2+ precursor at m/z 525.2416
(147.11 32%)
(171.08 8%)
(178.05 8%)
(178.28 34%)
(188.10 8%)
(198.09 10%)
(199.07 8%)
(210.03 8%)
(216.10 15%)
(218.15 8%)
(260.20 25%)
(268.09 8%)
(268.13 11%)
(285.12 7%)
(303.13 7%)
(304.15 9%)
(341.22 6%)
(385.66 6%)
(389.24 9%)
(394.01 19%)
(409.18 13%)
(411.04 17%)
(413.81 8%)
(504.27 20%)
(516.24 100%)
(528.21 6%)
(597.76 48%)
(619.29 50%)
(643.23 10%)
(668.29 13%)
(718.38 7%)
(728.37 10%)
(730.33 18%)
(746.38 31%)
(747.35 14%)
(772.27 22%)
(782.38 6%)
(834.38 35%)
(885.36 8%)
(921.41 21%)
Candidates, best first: {"QSSQDN[Deamidated]ELK": 0.99}
Modified residues: deamidation on N6
Chemical formula: C41H68N12O20
Calculated monoisotopic mass: 1048.4673 Da
Backbone bonds with an ion: 8 of 8
Protein: Peptidyl-prolyl cis-trans isomerase G (PPIG, Q13427)
Protein's organism: Homo sapiens
Observed mass: 1048.469 Da
Residues whose order the peaks leave open: none
What each peak is: 147.11 is y1; 188.10 is a2; 198.09 is b2-H2O; 199.07 is b2-NH3; 216.10 is b2; 260.20 is y2; 285.12 is b3-H2O; 303.13 is b3; 389.24 is y3; 409.18 is y7-NH3++; 504.27 is y4; 516.24 is prec-H2O++; 528.21 is b5-H2O; 619.29 is y5; 643.23 is b6-H2O; 730.33 is y6-NH3; 747.35 is y6; 772.27 is b7-H2O; 834.38 is y7; 885.36 is b8-H2O; 921.41 is y8

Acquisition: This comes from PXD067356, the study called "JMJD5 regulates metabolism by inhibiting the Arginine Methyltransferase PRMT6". The study covers Homo sapiens and Mus musculus. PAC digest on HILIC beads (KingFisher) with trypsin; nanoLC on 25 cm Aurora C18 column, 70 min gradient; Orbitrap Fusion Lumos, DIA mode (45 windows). Sample conditions: genotype: JMJD5 catalytically dead mutant. Digestion enzyme: trypsin. Precursors were fragmented using HCD; instrument: Orbitrap Fusion Lumos.